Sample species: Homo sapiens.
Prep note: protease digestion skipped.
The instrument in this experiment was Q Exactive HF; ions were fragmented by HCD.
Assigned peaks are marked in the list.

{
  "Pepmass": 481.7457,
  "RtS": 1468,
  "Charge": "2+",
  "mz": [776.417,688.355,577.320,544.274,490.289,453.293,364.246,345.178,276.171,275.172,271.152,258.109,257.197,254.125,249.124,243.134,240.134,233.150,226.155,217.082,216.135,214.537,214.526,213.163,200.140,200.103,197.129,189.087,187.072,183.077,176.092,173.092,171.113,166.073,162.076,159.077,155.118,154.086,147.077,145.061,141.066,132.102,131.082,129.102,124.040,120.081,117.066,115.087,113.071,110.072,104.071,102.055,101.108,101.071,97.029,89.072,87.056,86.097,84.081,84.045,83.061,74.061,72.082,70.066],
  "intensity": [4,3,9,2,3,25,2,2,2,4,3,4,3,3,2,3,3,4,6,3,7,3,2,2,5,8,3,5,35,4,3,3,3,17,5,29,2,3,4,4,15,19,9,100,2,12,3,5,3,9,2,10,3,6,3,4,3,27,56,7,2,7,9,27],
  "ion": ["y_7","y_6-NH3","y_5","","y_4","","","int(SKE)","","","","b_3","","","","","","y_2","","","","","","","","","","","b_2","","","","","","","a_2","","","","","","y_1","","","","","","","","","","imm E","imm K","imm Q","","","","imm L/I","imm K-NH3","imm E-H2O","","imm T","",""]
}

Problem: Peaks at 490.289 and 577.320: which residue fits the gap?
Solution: Observed 87.031, residue mass 87.032, matched to serine (S).

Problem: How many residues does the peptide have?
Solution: Number of residues: 9.

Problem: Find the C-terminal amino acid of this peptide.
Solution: Leucine or isoleucine, i.e. L/I.

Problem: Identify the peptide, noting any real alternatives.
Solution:
  GEAQSKETL	high

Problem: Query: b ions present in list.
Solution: b2 and b3.

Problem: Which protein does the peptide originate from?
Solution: Protein Atg16l2 (ATG16L2, Q8NAA4), residues 410 to 418.

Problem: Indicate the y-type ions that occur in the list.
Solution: y1, y2, y4, y5 and y7.